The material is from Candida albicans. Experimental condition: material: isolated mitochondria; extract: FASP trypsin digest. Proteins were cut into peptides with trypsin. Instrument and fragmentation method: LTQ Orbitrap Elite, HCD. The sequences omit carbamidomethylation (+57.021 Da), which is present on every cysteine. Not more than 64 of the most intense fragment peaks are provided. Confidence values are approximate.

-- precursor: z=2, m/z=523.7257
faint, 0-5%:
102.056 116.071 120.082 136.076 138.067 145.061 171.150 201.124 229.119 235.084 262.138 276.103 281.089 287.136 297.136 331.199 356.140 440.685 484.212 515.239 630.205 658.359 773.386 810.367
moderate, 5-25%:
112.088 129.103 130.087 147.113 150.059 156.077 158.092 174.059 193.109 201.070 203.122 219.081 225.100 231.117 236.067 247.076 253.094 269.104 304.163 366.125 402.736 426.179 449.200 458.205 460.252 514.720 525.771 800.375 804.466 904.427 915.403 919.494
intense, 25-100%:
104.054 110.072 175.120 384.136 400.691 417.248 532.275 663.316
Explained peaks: {"H immonium": 110.07, "y5": 663.32, "y6 2+": 400.69, "y1": 175.12, "M immonium": 104.05, "y4": 532.28, "y3": 417.25, "b3": 384.14, "internal-DH": 253.09, "y6": 800.38, "b3-H2O": 366.13, "y7 2+": 458.21, "b2": 247.08, "a2": 219.08, "y7": 915.40, "p-H2O 2+": 514.72, "internal-DH-CO": 225.10, "y7-H2O 2+": 449.20, "R-NH3 immonium": 112.09, "y1-NH3": 158.09, "y2": 304.16, "y2-NH3": 287.14, "E immonium": 102.06, "b5": 630.21, "internal-DL-CO": 201.12, "internal-DL": 229.12, "a3": 356.14}
Proposed peptide: MDHMDLER 99%
Mods: none | Chemical formula: C41H67N13O15S2 | Mass error: +4.5 ppm | Matched intensity: 70% | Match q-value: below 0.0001 | Source protein: Elongation factor G, mitochondrial (MEF1, Q5AL45) | Location: 111-118 | Residues whose order the peaks leave open: none